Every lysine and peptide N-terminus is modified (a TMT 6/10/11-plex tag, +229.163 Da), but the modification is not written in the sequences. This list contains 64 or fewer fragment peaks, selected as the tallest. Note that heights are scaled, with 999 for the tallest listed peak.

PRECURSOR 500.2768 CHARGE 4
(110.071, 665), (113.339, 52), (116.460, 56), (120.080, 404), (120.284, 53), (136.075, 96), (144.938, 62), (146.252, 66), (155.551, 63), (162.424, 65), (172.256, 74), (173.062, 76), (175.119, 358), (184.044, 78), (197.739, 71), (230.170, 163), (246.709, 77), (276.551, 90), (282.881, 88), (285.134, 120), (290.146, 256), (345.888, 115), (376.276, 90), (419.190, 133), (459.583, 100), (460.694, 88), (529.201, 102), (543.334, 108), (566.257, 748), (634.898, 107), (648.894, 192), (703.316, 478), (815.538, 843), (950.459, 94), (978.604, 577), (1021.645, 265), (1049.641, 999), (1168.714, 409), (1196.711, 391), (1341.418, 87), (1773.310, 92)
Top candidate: LKDYAFVHFEDR
ID confidence: secure
Monoisotopic mass: 1997.0776 Da
Precursor mass error: +0.2 ppm
Bond coverage: 9 of 11
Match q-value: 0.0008
Organism: Canis lupus
Observed mass: 1997.078 Da
Stretches of unproven order: L1-D3
Annotated peaks: 1049.64 = b5, 815.54 = b3, 566.26 = y4, 110.07 = imm. H, 978.60 = b4, 703.32 = y5, 1168.71 = a6, 120.08 = imm. F, 1196.71 = b6, 175.12 = y1, 1021.65 = a5, 290.15 = y2, 230.17 = cleaved tag, 419.19 = y3, 285.13 = HF internal, 529.20 = HFED internal, 136.08 = imm. Y

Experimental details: organism=Canis lupus familiaris. Time-resolved APEX2 proximity proteomics of ZO-1 in MDCK-II cells after a calcium switch, to follow how tight junction composition changes during belt assembly. Samples are compared with the calcium-depleted state (time zero) using TMT10plex labelling. Sample details: strain: MDCK-II. Cleavage enzyme: trypsin. Note that the instrument was Orbitrap Fusion Lumos.